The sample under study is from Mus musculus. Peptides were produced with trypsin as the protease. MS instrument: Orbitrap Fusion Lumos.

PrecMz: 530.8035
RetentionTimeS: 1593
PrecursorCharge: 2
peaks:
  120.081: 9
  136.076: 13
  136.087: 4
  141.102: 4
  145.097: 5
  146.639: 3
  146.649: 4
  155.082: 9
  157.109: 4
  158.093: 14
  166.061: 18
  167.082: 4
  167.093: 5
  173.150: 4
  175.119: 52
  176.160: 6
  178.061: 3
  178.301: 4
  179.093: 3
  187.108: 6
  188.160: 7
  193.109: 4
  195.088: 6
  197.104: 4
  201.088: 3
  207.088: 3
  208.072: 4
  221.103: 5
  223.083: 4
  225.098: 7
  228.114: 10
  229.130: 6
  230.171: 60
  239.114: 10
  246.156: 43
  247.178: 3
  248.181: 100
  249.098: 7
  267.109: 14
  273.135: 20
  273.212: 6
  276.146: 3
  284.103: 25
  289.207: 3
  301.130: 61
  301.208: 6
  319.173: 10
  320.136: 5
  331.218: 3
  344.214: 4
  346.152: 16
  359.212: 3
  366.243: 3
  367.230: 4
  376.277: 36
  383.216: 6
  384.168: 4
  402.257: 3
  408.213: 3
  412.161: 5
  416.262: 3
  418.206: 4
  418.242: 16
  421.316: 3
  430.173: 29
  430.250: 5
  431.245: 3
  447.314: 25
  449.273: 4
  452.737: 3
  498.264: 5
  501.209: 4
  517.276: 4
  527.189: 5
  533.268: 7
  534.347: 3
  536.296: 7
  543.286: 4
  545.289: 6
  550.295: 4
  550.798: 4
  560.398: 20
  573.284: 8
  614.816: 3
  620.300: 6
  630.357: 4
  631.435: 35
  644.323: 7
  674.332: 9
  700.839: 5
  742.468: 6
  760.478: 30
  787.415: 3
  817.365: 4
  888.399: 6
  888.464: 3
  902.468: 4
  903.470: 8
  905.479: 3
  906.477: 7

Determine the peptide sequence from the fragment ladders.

The neutral mass is 1059.592 Da for the 2+ precursor at m/z 530.8035.

The y series goes from the C-terminus, and its starting value is water plus a proton (19.018):
y1 376.277: +357.259 = K(+229.16)
y2 447.314: +71.037 = A
y3 560.398: +113.084 = L/I
y4 631.435: +71.037 = A
y5 760.478: +129.043 = E
MH+ exceeds the last y ion by 300.12, corresponding to possibly H + Y, or N + W (order not shown)

Starting from a proton (1.007), the b series reads from the N-terminus:
b2 301.130: +300.123 = possibly H + Y, or N + W (order not shown)
b3 430.173: +129.043 = E
b4 501.209: +71.036 = A
Last b -> MH+ - H2O (whole peptide): 541.38 = a gap, left open

Together the steps give [300.123 Da]EALAK[+229.1629], with each open stretch written as its mass. L stands for leucine or isoleucine, which have the same mass.

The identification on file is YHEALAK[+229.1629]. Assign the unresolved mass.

Gap 300.123 -> YH (300.122)
The peptide's calculated mass is 1059.592 Da.

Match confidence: near certain, 99%
Identified fragments:
| m/z | ion |
|---|---|
| 136.076 | imm. Y |
| 230.171 | cleaved tag |
| 273.135 | a2+ |
| 301.130 | b2+ |
| 376.277 | y1+ |
| 412.161 | b3-H2O+ |
| 430.173 | b3+ |
| 447.314 | y2+ |
| 449.273 | y6++ |
| 501.209 | b4+ |
| 560.398 | y3+ |
| 631.435 | y4+ |
| 742.468 | y5-H2O+ |
| 760.478 | y5+ |